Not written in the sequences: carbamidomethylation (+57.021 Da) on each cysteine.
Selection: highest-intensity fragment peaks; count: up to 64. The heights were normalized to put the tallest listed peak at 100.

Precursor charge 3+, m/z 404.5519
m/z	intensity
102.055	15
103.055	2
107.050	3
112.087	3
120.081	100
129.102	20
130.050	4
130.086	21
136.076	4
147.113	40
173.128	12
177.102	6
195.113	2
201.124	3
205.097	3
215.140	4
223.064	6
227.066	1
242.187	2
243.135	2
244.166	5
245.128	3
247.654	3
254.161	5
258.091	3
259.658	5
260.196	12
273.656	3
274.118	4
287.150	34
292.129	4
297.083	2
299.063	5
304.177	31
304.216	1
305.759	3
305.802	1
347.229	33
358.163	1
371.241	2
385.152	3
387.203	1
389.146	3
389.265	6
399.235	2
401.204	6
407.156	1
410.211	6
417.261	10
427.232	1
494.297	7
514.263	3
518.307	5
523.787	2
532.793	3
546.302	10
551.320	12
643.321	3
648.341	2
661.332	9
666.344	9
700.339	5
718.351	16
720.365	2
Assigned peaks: 147.113 = y1 +K, 260.196 = y2 +L, 347.229 = y3 +S, 494.297 = y4 +F, 247.654 = y4++, 551.320 = y5 +G, 666.344 = y6 +D, 532.793 = y9++ +RIE, 304.177 = b2 +FR, 417.261 = b3 +I, 546.302 = b4 +E, 273.656 = b4++, 661.332 = b5 +D, 718.351 = b6 +G, 129.102 = y1-H2O, 130.086 = y1-NH3, 242.187 = y2-H2O, 648.341 = y6-H2O, 523.787 = y9-H2O++, 287.150 = b2-NH3, 643.321 = b5-H2O, 700.339 = b6-H2O, 389.265 = a3, 518.307 = a4, 173.128 = internal-SL-CO, 177.102 = internal-GF-CO, 201.124 = internal-SL, 205.097 = internal-GF, 215.140 = internal-IE-CO, 243.135 = internal-IE, 274.118 = internal-GFS-H2O, 292.129 = internal-GFS, 358.163 = internal-IED, 399.235 = internal-RIE, 407.156 = internal-DGFS, 514.263 = internal-RIED, 102.055 = imm E, 112.087 = imm R-NH3, 120.081 = imm F
Candidate: FRIEDGFSLK
Conf.: 99%
Theoretical neutral mass: 1210.6346 Da
Precursor mass error: -0.6 ppm
Taxon: Homo sapiens
Measured neutral mass: 1210.634 Da

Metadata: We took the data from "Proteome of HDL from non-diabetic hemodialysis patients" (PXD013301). Taxonomy: Homo sapiens. Recorded for this sample: material: HDL from plasma; clinical group: healthy control (potential kidney donor). Digested with trypsin. Source instrument: Q Exactive.